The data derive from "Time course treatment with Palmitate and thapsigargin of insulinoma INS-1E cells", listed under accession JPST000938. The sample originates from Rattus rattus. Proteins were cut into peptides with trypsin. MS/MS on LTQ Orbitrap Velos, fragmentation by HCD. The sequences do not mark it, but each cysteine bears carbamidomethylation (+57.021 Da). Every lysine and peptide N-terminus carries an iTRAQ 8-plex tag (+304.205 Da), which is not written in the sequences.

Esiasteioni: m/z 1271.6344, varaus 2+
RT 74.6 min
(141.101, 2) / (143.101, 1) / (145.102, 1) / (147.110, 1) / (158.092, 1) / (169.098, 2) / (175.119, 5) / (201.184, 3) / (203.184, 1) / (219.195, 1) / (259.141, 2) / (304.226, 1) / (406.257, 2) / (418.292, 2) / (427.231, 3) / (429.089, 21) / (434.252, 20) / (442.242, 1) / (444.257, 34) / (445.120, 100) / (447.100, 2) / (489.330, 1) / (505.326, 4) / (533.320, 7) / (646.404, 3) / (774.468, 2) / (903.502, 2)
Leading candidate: EVLQEYIAGADTIM[Oxidation]EDPATR 90%
Modifications: oxidation on M14; Formula: C102[13C]7H176N27[15N]O39S; Monoisotopic mass: 2541.2575 Da; Precursor mass error: -1.3 ppm; Explained intensity: 38%; Cleavages seen: 7 of 19; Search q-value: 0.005
Peak labels: 175.119 [y1], 444.257 [y4], 434.252 [b1], 533.320 [b2], 646.404 [b3], 774.468 [b4], 903.502 [b5], 158.092 [y1-NH3], 259.141 [y2-NH3], 427.231 [y4-NH3], 406.257 [a1], 505.326 [a2]